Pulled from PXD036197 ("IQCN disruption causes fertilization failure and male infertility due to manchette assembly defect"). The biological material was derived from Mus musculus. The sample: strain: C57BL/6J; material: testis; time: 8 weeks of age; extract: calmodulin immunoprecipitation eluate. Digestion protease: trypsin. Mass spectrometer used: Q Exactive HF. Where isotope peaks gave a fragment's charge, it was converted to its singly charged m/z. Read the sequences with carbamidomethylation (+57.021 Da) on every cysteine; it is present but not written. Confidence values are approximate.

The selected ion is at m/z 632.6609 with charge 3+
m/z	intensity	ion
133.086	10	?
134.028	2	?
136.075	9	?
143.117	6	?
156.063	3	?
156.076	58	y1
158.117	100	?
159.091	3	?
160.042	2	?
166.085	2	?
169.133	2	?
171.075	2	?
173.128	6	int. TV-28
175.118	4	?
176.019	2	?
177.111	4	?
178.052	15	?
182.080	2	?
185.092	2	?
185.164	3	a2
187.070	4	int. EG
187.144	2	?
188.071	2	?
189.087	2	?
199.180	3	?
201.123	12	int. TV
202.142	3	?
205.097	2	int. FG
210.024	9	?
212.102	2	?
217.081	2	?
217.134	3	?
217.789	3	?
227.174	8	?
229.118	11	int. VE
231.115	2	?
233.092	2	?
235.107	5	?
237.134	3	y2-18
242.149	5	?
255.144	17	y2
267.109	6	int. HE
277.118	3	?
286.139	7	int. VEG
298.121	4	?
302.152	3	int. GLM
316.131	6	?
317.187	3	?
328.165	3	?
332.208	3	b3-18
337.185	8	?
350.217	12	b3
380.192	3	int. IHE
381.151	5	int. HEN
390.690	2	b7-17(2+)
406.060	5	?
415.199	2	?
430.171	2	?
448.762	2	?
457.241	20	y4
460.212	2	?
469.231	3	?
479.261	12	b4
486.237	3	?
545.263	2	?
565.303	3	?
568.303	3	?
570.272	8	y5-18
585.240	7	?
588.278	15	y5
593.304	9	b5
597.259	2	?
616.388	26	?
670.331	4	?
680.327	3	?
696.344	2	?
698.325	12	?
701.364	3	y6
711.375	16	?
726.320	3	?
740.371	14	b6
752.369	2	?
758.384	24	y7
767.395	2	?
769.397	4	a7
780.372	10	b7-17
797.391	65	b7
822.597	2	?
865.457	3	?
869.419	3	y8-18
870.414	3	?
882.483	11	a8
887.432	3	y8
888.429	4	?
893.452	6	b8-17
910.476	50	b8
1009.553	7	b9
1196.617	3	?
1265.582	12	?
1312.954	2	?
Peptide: VIHENFGIVEGLMTTVH (prob. 99%)
Modifications: none | Elemental formula: C85H134N22O25S | Calculated mass: 1894.9611 Da | Bonds covered: 13 of 16 | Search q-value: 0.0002 | Protein match: Glyceraldehyde-3-phosphate dehydrogenase, testis-specific (Gapdhs, Q64467) | Observed mass: 1894.961 Da | Specificity: one end was not made by the enzyme